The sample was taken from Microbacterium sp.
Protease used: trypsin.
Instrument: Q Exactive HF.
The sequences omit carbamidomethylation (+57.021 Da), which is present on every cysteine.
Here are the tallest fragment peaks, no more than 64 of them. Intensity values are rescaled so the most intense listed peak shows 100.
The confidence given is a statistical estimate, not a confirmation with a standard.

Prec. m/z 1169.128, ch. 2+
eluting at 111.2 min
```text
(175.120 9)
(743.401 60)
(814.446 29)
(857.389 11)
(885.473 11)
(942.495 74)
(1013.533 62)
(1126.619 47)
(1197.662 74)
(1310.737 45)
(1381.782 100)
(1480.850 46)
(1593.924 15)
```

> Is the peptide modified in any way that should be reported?
The answer is no.

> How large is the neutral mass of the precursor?
M = (m/z − 1.00728) × 2 = 2336.241 Da.

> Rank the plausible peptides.
VQDEGSQLVALALAGAAPITAGER
Confidence: secure

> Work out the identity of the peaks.
y1 at 175.12, y7 at 743.40, y8 at 814.45, b8 at 857.39, y9 at 885.47, y10 at 942.50, y11 at 1013.53, y12 at 1126.62, y13 at 1197.66, y14 at 1310.74, y15 at 1381.78, y16 at 1480.85, y17 at 1593.92

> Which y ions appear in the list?
y1, y7, y8, y9, y10, y11, y12, y13, y14, y15, y16 and y17.

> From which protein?
Transcription antitermination factor NusB (PWF71_08155, A0AAJ6ARH7, Microbacterium maritypicum), residues 267 to 290 (not unique: other genes encoding it, 3).